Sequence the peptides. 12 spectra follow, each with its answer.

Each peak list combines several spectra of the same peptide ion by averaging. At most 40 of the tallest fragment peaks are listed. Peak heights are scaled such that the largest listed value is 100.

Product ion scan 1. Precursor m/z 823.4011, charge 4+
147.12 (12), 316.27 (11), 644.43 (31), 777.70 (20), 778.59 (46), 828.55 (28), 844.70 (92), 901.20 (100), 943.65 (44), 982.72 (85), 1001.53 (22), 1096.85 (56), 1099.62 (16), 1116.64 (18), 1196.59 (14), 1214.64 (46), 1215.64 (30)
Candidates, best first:
* RPFGDAALDGVDLYIDQGGVDGHYDELARR [90%]
Molecular formula: C143H216N42O48
Calculated mass: 3289.5752 Da
Explained intensity: 83%
Order taken from the database: R1-L8, D9-V11, D16-D21, G22-R30
Assigned peaks: {"644.43": "y5 or b6", "828.55": "b8", "844.70": "y15^2", "901.20": "y16^2", "943.65": "b9 or b18-18^2", "982.72": "y17^2", "1096.85": "y19^2", "1099.62": "b11", "1116.64": "y9", "1196.59": "b12-18", "1214.64": "b12", "1215.64": "b12 iso1"}

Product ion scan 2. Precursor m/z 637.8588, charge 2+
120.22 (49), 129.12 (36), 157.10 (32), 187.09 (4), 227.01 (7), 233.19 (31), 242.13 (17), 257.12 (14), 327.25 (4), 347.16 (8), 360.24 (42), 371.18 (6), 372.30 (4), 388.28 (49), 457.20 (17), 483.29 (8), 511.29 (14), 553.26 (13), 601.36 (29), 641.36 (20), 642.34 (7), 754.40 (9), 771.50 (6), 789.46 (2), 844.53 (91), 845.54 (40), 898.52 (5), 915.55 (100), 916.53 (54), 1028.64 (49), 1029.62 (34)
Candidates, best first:
* VFLAGADNVLQK [90%]
Molecular formula: C58H95N15O17
Calculated mass: 1273.7030 Da
Explained intensity: 75%
Taxon: Zea mays
Order taken from the database: V1-F2, G5-D7, N8-V9, L10-K12
Assigned peaks: {"120.22": "immonium F", "129.12": "y1-18", "257.12": "y2-18", "360.24": "b3", "371.18": "y3-17", "388.28": "y3", "601.36": "y5", "771.50": "b8-17", "844.53": "y8", "845.54": "y8 iso1", "898.52": "y9-17", "915.55": "y9", "916.53": "y9 iso1", "1028.64": "y10", "1029.62": "y10 iso1"}

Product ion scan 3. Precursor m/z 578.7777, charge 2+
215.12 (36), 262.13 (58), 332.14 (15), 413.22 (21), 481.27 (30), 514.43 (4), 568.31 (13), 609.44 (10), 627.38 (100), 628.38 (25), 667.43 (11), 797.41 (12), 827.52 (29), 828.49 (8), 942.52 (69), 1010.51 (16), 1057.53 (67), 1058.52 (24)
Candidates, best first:
* VDDTVHEVDK [99%]
Molecular formula: C48H77N13O20
Calculated mass: 1155.5408 Da
Explained intensity: 87%
Order taken from the database: T4-V5, E7-V8
Assigned peaks: {"215.12": "b2", "262.13": "y2", "413.22": "b4-18", "609.44": "y5-18", "627.38": "y5", "628.38": "y5 iso1", "667.43": "b6", "827.52": "y7", "828.49": "y7 iso1", "942.52": "y8", "1010.51": "b9", "1057.53": "y9", "1058.52": "y9 iso1"}

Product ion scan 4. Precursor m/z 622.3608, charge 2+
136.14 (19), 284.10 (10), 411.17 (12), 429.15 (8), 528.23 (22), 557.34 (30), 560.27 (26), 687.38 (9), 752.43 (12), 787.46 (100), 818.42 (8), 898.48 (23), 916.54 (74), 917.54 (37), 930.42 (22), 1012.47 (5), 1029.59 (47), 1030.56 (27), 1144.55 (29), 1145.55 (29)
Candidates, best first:
* VDLETEALLLK [99%]
Molecular formula: C56H98N12O19
Calculated mass: 1242.7071 Da
Explained intensity: 71%
Order taken from the database: T5-E6, A7-K11
Assigned peaks: {"429.15": "a4", "557.34": "y5", "687.38": "b6", "787.46": "y7", "898.48": "y8-18", "916.54": "y8", "917.54": "y8 iso1", "1012.47": "y9-17", "1029.59": "y9", "1030.56": "y9 iso1", "1144.55": "y10"}

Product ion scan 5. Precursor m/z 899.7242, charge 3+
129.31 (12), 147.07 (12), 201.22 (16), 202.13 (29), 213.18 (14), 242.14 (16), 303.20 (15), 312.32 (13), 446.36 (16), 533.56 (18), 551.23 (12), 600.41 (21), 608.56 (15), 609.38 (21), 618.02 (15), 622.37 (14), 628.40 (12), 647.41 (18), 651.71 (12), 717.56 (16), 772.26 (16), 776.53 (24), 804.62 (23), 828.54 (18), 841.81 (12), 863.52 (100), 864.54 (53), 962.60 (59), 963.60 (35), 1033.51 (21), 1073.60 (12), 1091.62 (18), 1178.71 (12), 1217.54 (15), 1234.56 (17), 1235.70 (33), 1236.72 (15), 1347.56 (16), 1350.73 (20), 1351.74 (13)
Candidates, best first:
* SNTSDWHSGM(ox)DIDGSEVSENSSLVK [95%]
Molecular formula: C109H169N31O47S
Calculated mass: 2696.1508 Da
Explained intensity: 67%
Order taken from the database: S1-N2, S4-H7, S8-D11, N20-S21, S22-V24
Assigned peaks: {"147.07": "y1", "202.13": "b2", "303.20": "b3", "446.36": "y4", "618.02": "b11^2", "647.41": "y6", "776.53": "y7", "828.54": "b7", "863.52": "y8", "864.54": "y8 iso1", "962.60": "y9", "963.60": "y9 iso1", "1073.60": "y10-18", "1091.62": "y10", "1178.71": "y11", "1217.54": "b11-17 or b23-18^2", "1234.56": "b11", "1235.70": "y12", "1236.72": "y12 iso1", "1347.56": "b12", "1350.73": "y13", "1351.74": "y13 iso1"}

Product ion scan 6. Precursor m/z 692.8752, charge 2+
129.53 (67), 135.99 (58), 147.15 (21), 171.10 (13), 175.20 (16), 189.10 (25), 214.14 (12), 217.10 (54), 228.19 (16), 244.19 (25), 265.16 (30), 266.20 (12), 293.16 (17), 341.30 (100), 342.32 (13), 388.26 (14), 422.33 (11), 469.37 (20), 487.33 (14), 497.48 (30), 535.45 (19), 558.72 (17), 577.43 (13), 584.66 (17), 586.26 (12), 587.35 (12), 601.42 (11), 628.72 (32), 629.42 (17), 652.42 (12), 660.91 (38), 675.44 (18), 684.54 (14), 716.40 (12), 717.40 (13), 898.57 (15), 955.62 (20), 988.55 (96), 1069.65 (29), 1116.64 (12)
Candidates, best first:
* SEVNGSTQIKPPK [99%]
Molecular formula: C59H101N17O21
Calculated mass: 1383.7358 Da
Explained intensity: 36%
Order taken from the database: S1-E2, S6-T7, Q8-I9
Assigned peaks: {"147.15": "y1", "189.10": "a2", "217.10": "b2", "244.19": "y2", "341.30": "y3", "469.37": "y4", "487.33": "b5", "535.45": "y10^2", "675.44": "b7", "898.57": "y8", "955.62": "y9", "1069.65": "y10"}

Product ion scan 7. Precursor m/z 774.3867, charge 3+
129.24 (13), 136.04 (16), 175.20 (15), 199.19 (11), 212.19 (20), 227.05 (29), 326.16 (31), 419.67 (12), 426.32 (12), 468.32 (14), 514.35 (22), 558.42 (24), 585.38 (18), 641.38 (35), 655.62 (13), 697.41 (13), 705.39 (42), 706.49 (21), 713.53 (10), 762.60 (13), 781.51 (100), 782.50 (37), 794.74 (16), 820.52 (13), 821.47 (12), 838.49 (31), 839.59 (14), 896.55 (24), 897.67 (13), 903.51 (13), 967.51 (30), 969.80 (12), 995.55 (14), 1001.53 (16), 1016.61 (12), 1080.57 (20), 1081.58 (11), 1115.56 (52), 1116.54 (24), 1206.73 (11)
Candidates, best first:
* RMHANLDYNPNVDPVAPLER [90%]
Molecular formula: C100H157N31O31S
Calculated mass: 2320.1382 Da
Explained intensity: 65%
Taxon: Zea mays
Order taken from the database: R1-D7, P10-N11, P14-V15, P17-E19
Assigned peaks: {"129.24": "a1", "136.04": "immonium Y", "175.20": "y1", "419.67": "b7^2", "468.32": "a4", "514.35": "y4", "558.42": "b9^2", "585.38": "y5", "705.39": "b6-18", "706.49": "b6-18 iso1", "713.53": "b12^2", "781.51": "y7", "782.50": "y7 iso1", "820.52": "b7-18", "838.49": "b7", "839.59": "b7 iso1", "896.55": "y8", "897.67": "y8 iso1", "995.55": "y9", "1001.53": "b8", "1115.56": "b9", "1116.54": "b9 iso1", "1206.73": "y11"}

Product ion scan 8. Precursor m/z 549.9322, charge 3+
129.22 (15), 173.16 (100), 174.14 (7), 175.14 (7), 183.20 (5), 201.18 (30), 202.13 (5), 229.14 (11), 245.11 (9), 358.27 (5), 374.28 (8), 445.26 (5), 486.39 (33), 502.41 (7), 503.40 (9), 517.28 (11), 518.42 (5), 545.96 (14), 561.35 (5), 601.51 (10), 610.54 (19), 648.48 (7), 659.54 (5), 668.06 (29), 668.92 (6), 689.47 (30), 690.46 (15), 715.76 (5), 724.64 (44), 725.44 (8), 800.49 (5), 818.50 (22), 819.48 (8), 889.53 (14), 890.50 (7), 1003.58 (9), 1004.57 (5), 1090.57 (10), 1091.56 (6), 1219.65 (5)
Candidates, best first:
* TVIDESNAEGEEARK [99%]
Molecular formula: C66H110N20O29
Calculated mass: 1646.7748 Da
Explained intensity: 83%
Order taken from the database: T1-V2, G10-E11, A13-K15
Assigned peaks: {"129.22": "y1-18", "173.16": "a2", "183.20": "b2-18", "201.18": "b2", "374.28": "y3", "445.26": "y8^2", "486.39": "y4-17", "502.41": "y9^2", "503.40": "y4", "545.96": "y10^2", "601.51": "y11-18^2", "610.54": "y11^2", "668.06": "y12^2", "689.47": "y6", "690.46": "y6 iso1", "724.64": "y13^2", "800.49": "y7-18", "818.50": "y7", "819.48": "y7 iso1", "889.53": "y8", "890.50": "y8 iso1", "1003.58": "y9", "1004.57": "y9 iso1", "1090.57": "y10", "1091.56": "y10 iso1", "1219.65": "y11"}

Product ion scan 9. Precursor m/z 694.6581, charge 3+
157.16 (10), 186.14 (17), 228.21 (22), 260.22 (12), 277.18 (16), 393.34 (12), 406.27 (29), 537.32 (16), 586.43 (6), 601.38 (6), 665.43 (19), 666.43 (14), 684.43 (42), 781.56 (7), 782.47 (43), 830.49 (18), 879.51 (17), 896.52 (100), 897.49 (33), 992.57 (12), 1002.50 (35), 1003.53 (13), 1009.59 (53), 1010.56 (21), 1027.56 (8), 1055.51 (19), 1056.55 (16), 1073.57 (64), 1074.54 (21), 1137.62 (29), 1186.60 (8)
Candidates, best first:
* VHSTSGNFDGALNVFEEMK [90%]
Molecular formula: C90H136N24O31S
Calculated mass: 2080.9524 Da
Explained intensity: 73%
Taxon: Zea mays
Order taken from the database: V1-F8, V14-K19
Assigned peaks: {"260.22": "y2-18", "537.32": "b11^2", "665.43": "b7-18 or y5-18", "782.47": "y6", "830.49": "b8", "879.51": "y7-17", "896.52": "y7", "897.49": "y7 iso1", "1002.50": "b10", "1003.53": "b10 iso1", "1009.59": "y8", "1010.56": "y8 iso1", "1055.51": "b11-18", "1056.55": "b11-18 iso1", "1073.57": "b11", "1074.54": "b11 iso1", "1137.62": "y10", "1186.60": "b12"}

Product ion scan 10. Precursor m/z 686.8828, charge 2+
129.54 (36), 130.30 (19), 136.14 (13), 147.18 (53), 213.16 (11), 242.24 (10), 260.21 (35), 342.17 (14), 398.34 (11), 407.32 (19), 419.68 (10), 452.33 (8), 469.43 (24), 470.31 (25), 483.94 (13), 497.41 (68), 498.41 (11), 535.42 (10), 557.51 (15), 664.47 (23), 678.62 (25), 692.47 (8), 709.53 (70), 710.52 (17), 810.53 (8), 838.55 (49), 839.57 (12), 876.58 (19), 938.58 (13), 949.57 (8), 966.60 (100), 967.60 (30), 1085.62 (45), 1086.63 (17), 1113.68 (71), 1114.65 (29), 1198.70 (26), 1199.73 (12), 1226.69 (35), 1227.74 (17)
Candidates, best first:
* RLQVPDEQFLK [99%]
Molecular formula: C62H101N17O18
Calculated mass: 1371.7510 Da
Explained intensity: 82%
Order taken from the database: R1-Q3, P5-D6
Assigned peaks: {"147.18": "y1", "242.24": "a2 or y2-18", "260.21": "y2", "398.34": "b3", "407.32": "y3", "469.43": "a4", "483.94": "b8^2", "497.41": "b4", "498.41": "b4 iso1", "535.42": "y4", "557.51": "b9^2", "664.47": "y5", "692.47": "b6-17", "709.53": "b6", "710.52": "b6 iso1", "810.53": "a7", "838.55": "b7", "839.57": "b7 iso1", "876.58": "y7", "938.58": "a8", "949.57": "b8-17", "966.60": "b8", "967.60": "b8 iso1", "1085.62": "a9 or y9-18", "1113.68": "b9", "1114.65": "b9 iso1", "1198.70": "y10-18 or a10", "1226.69": "b10", "1227.74": "b10 iso1"}

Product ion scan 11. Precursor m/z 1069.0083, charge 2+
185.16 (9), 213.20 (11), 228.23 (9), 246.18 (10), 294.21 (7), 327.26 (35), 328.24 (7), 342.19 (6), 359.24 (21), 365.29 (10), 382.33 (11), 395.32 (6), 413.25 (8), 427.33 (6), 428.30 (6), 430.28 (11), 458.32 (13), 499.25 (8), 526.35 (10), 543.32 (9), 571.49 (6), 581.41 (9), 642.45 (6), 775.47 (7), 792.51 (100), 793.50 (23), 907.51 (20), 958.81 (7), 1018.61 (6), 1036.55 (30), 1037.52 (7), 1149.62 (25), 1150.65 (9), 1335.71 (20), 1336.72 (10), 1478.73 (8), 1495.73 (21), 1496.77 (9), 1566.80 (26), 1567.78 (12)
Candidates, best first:
* VLNMLAC(cam)WIEDPNSEAFK [99%]
Molecular formula: C95H145N23O29S2
Calculated mass: 2136.0020 Da
Explained intensity: 80%
Order taken from the database: V1-L2, P12-N13, S14-E15, F17-K18
Assigned peaks: {"185.16": "a2", "213.20": "b2", "294.21": "y2", "327.26": "b3", "365.29": "y3", "430.28": "a4", "458.32": "b4", "543.32": "a5", "571.49": "b5", "581.41": "y5", "642.45": "b6", "775.47": "y7-17", "792.51": "y7", "793.50": "y7 iso1", "907.51": "y8", "1018.61": "y9-18", "1036.55": "y9", "1037.52": "y9 iso1", "1149.62": "y10", "1150.65": "y10 iso1", "1335.71": "y11", "1336.72": "y11 iso1", "1478.73": "y12-17", "1495.73": "y12", "1496.77": "y12 iso1", "1566.80": "y13", "1567.78": "y13 iso1"}

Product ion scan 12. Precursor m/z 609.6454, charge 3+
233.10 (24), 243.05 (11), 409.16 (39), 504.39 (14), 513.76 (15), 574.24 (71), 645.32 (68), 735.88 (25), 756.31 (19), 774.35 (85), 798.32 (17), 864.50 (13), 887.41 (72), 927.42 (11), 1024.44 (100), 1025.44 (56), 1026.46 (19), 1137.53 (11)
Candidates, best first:
* VGEAMTTLPENFKPHR [90%]
Molecular formula: C80H127N23O24S
Calculated mass: 1825.9145 Da
Explained intensity: 41%
Order taken from the database: G2-A4, M5-T7, N11-K13, P14-R16
Assigned peaks: {"409.16": "y3", "735.88": "y12^2", "798.32": "y6", "864.50": "y15^2", "927.42": "y7", "1024.44": "y8", "1025.44": "y8 iso1", "1137.53": "y9"}

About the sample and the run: The sample material stems from Zea mays. Fragmentation used: HCD. Expect fragment mass errors of up to 0.5 m/z.